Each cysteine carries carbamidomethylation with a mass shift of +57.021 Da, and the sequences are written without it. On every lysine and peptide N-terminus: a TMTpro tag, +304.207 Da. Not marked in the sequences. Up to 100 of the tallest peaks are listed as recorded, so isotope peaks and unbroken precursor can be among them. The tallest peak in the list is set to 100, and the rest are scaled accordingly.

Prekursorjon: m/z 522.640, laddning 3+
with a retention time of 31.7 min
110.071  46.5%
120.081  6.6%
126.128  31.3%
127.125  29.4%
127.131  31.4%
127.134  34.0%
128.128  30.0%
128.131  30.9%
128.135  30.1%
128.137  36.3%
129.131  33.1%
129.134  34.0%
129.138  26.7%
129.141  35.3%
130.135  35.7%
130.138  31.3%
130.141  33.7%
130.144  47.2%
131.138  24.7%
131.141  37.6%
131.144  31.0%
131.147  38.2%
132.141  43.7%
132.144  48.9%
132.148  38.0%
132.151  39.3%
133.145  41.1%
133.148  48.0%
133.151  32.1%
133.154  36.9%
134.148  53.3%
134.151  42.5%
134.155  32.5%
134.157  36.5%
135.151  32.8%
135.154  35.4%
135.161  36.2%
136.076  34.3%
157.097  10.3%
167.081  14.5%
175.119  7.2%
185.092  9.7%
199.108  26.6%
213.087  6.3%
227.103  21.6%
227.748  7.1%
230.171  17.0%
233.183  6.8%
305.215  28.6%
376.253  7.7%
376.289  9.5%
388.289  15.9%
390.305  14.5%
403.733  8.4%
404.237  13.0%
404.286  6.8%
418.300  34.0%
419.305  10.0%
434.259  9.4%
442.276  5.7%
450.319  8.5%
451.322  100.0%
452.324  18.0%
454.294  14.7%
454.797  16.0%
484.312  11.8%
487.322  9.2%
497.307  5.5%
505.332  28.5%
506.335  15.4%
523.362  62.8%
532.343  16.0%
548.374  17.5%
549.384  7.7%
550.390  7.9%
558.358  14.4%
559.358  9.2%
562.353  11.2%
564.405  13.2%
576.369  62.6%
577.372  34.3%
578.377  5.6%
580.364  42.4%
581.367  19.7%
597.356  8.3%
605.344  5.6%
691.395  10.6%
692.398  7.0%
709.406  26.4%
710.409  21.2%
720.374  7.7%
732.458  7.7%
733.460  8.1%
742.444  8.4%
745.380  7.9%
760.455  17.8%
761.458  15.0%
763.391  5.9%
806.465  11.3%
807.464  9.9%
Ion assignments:
* 126.128 = tag reporter
* 127.125 = tag reporter
* 127.131 = tag reporter
* 127.134 = tag reporter
* 128.128 = tag reporter
* 128.131 = tag reporter
* 128.135 = tag reporter
* 128.137 = tag reporter
* 129.131 = tag reporter
* 129.134 = tag reporter
* 129.138 = tag reporter
* 129.141 = tag reporter
* 130.135 = tag reporter
* 130.138 = tag reporter
* 130.141 = tag reporter
* 130.144 = tag reporter
* 131.138 = tag reporter
* 131.141 = tag reporter
* 131.144 = tag reporter
* 131.147 = tag reporter
* 132.141 = tag reporter
* 132.144 = tag reporter
* 132.148 = tag reporter
* 132.151 = tag reporter
* 133.145 = tag reporter
* 133.148 = tag reporter
* 133.151 = tag reporter
* 133.154 = tag reporter
* 134.148 = tag reporter
* 134.151 = tag reporter
* 134.155 = tag reporter
* 134.157 = tag reporter
* 135.151 = tag reporter
* 135.154 = tag reporter
* 135.161 = tag reporter
* 157.097 = internal PS-CO
* 167.081 = internal PS-H2O
* 185.092 = internal PS
* 199.108 = internal PE-CO
* 227.103 = internal PE
* 305.215 = whole tag
* 390.305 = a1
* 403.733 = y4^2
* 418.300 = b1
* 419.305 = b1+i
* 451.322 = y1
* 452.324 = y1+i
* 487.322 = b2-H2O
* 505.332 = b2
* 506.335 = b2+i
* 548.374 = a3
* 558.358 = b3-H2O
* 559.358 = b3-H2O+i
* 562.353 = y2-H2O
* 576.369 = b3
* 577.372 = b3+i
* 578.377 = b3+2i
* 580.364 = y2
* 581.367 = y2+i
* 691.395 = y3-H2O
* 692.398 = y3-H2O+i
* 709.406 = y3
* 710.409 = y3+i
* 732.458 = a5
* 742.444 = b5-H2O
* 760.455 = b5
* 761.458 = b5+i
* 806.465 = y4
* 807.464 = y4+i
Leading candidate: ISAPSPEEK
Estimated probability: 99%
Protein match: Cytohesin-3 (CYTH3, O43739)
Residues: 361-369
Organism: Homo sapiens
Neutral mass: 1564.898 Da
Order not shown by the fragments: P4-S5

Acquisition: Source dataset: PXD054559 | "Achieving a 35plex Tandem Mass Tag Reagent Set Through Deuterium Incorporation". Species sampled: Homo sapiens. enzyme=trypsin. Peptide fragmentation: HCD.